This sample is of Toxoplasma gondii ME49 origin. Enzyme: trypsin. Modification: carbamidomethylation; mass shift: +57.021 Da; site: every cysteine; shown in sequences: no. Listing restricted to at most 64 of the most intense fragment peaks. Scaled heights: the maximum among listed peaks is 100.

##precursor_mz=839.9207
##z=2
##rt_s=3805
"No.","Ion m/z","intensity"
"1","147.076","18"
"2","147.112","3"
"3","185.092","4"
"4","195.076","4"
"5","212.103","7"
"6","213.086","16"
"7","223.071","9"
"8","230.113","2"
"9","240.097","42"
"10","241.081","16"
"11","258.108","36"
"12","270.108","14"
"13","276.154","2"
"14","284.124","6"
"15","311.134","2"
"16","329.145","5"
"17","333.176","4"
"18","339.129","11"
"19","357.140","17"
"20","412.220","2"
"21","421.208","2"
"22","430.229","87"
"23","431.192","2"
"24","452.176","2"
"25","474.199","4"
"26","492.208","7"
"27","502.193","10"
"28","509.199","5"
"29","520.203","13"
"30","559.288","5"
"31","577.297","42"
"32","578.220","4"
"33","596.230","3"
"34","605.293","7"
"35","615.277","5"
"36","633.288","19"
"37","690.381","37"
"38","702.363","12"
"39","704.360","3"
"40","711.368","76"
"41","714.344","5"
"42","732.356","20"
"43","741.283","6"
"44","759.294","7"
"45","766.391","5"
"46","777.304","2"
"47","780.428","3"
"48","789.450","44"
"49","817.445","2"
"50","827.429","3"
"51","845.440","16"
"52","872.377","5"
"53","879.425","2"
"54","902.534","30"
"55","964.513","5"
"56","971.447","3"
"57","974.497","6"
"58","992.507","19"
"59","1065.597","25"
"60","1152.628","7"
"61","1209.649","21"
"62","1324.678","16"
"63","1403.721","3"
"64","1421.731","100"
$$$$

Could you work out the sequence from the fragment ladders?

The neutral mass calculated from the precursor m/z 839.9207 and charge 2+ is 1677.827 Da.

y series, read from the C-terminus, starting from water plus a proton (19.018):
y1 147.112: +128.094 = K
y2 276.154: +129.042 = E
y3 333.176: +57.022 = G
y4 430.229: +97.053 = P
y5 577.297: +147.068 = F
y6 690.381: +113.084 = L/I
y7 789.450: +99.069 = V
y8 902.534: +113.084 = L/I
y9 1065.597: +163.063 = Y
y10 1152.628: +87.031 = S
y11 1209.649: +57.021 = G
y12 1324.678: +115.029 = D
y13 1421.731: +97.053 = P
MH+ exceeds the last y ion by 257.10, corresponding to maybe A + W, or C(+57.02) + P, or E + Q; order not shown

We read the b series from the N-terminus, starting from a proton (1.007):
b2 258.108: +257.101 = maybe A + W, or C(+57.02) + P, or E + Q; order not shown
b? 777.304: +519.196 = a gap of unknown composition

These steps get as far as <gap 257.101>PDGSYLVLFPGEK, leaving the gaps open. Leu and Ile weigh the same, so both are written L.

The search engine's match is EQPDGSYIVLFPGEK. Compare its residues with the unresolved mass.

The gap of 257.101 is EQ, calculated 257.101.
Its calculated mass is 1677.825 Da, and the precursor gives 1677.827.

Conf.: high
Fragment annotation:
y(1): 147.11
y(2): 276.15
y(3): 333.18
y(4): 430.23
y(5): 577.30
y(6): 690.38
y(7): 789.45
y(8): 902.53
y(9): 1065.60
y(10): 1152.63
y(11): 1209.65
y(12): 1324.68
y(13): 1421.73
y(13)++: 711.37
b(2): 258.11
b(7): 777.30
y(4)-H2O: 412.22
y(5)-H2O: 559.29
y(13)-H2O: 1403.72
y(13)-H2O++: 702.36
y(14)-H2O++: 766.39
b(2)-H2O: 240.10
b(2)-NH3: 241.08
b(4)-H2O: 452.18
b(5)-H2O: 509.20
b(6)-H2O: 596.23
b(7)-H2O: 759.29
b(8)-H2O: 872.38
b(9)-H2O: 971.45
a(2): 230.11
internal PD-CO: 185.09
internal PD: 213.09
internal PDG: 270.11
internal PGE: 284.12
internal PDGS: 357.14
internal GSYI: 421.21
internal FPGE: 431.19
internal PDGSY: 520.20
internal PDGSYI: 633.29